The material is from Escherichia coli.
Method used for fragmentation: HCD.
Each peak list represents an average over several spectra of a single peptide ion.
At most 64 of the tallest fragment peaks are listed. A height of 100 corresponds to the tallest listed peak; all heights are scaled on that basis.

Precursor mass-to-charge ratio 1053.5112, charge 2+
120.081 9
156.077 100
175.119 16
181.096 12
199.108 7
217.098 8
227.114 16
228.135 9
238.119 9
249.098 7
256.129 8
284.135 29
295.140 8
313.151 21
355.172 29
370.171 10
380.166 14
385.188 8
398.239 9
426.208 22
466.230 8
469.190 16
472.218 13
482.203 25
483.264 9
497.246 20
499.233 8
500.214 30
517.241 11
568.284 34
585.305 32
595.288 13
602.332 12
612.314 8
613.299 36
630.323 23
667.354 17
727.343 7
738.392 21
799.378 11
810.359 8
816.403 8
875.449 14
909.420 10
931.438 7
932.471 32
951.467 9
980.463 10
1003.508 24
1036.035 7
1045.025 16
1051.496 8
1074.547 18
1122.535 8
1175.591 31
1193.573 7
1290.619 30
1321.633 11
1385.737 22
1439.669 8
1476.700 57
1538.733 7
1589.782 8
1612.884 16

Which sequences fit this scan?
FGPTNIWDTAAGHAVAAAAGAH [almost certain, 99%]

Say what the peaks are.
- imm. F, 120.081
- y1, 156.077
- internal-PT-H2O, 181.096
- internal-PT, 199.108
- y2, 227.114
- internal-NI, 228.135
- internal-GPT-H2O, 238.119
- internal-GPT, 256.129
- y3, 284.135
- internal-PTN-H2O, 295.140
- internal-PTN, 313.151
- y4, 355.172
- internal-GPTN, 370.171
- b4-H2O, 385.188
- y5, 426.208
- y6, 497.246
- b5-H2O, 499.233
- b5-NH3, 500.214
- b5, 517.241
- y7, 568.284
- a6, 602.332
- b6-H2O, 612.314
- b6-NH3, 613.299
- b6, 630.323
- y8, 667.354
- internal-PTNIWD, 727.343
- y9, 738.392
- b7-NH3, 799.378
- b7, 816.403
- y10, 875.449
- b8, 931.438
- y11, 932.471
- y20^2+, 951.467
- y12, 1003.508
- y13, 1074.547
- y14, 1175.591
- y15, 1290.619
- b14, 1439.669
- y16, 1476.700
- b15, 1538.733
- y17, 1589.782